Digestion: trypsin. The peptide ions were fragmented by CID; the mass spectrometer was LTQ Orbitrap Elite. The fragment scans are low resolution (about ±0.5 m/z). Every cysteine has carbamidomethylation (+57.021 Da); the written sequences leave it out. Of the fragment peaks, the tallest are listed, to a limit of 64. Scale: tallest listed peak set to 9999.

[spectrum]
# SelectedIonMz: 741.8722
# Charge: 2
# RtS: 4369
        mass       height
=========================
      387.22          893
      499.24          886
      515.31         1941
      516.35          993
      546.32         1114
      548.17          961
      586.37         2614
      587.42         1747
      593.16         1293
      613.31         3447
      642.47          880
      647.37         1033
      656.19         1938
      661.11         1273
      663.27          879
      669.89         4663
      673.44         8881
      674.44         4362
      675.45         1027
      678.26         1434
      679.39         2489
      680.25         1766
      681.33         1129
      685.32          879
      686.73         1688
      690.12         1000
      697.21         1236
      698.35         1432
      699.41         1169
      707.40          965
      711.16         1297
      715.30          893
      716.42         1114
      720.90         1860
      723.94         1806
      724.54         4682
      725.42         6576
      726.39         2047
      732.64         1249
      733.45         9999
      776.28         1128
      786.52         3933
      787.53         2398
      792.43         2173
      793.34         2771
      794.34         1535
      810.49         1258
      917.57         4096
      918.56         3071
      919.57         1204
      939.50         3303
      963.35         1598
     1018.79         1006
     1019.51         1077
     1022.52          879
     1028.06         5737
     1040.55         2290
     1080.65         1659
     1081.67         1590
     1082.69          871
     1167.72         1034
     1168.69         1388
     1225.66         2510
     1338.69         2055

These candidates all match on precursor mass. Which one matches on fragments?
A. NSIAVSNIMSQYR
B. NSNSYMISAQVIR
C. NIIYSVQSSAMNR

B
How many b and y ions match? 3 for A, 11 for B and 3 for C.

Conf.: 99%
Explained peaks:
| m/z | ion |
|---|---|
| 387.22 | y3 |
| 515.31 | y4 |
| 586.37 | y5 |
| 673.44 | y6 |
| 786.52 | y7 |
| 917.57 | y8 |
| 1080.65 | y9 |
| 1167.72 | y10 |
| 697.21 | b6 |
| 810.49 | b7 |
| 548.17 | b5-H2O |
| 792.43 | b7-H2O |
| 793.34 | b7-NH3 |
| 674.44 | y6 isotope |
| 787.53 | y7 isotope |
| 794.34 | b7-NH3 isotope |
| 918.56 | y8 isotope |